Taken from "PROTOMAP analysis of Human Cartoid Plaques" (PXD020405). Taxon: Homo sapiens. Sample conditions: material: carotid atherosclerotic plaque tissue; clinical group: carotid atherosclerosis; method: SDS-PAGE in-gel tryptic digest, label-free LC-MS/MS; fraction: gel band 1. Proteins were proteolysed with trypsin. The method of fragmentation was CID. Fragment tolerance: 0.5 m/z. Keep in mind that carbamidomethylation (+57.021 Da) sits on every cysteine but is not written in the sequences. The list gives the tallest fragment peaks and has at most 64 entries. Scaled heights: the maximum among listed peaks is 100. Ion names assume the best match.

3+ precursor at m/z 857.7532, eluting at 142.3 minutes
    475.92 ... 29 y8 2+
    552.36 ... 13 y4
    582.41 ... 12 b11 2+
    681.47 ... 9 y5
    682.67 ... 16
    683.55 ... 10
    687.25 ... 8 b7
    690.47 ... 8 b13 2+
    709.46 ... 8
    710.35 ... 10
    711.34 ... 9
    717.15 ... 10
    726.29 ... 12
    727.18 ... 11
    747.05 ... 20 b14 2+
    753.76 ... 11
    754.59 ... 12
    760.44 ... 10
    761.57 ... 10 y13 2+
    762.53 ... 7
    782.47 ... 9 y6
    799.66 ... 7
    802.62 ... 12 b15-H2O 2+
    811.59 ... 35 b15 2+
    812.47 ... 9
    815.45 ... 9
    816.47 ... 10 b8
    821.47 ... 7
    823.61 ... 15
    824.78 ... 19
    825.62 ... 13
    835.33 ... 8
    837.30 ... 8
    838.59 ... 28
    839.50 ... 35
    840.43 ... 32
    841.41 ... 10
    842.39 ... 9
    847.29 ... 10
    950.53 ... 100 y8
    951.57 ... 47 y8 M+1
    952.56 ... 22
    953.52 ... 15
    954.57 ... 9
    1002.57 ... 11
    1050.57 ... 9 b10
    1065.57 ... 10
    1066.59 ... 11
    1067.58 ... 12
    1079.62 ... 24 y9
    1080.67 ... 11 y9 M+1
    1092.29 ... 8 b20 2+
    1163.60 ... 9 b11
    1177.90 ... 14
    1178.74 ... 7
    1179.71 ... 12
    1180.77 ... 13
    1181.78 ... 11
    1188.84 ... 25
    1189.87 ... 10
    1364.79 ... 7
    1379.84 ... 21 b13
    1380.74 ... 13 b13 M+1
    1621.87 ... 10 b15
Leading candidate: [+27.9949]-TVSGNTVEYALTDLEPATEYTLR (confidence 30%); or TVS[+27.9949]GNTVEYALTDLEPATEYTLR (confidence 5%)
These differ only in where the modification sits.
Measured neutral mass: 2570.238 Da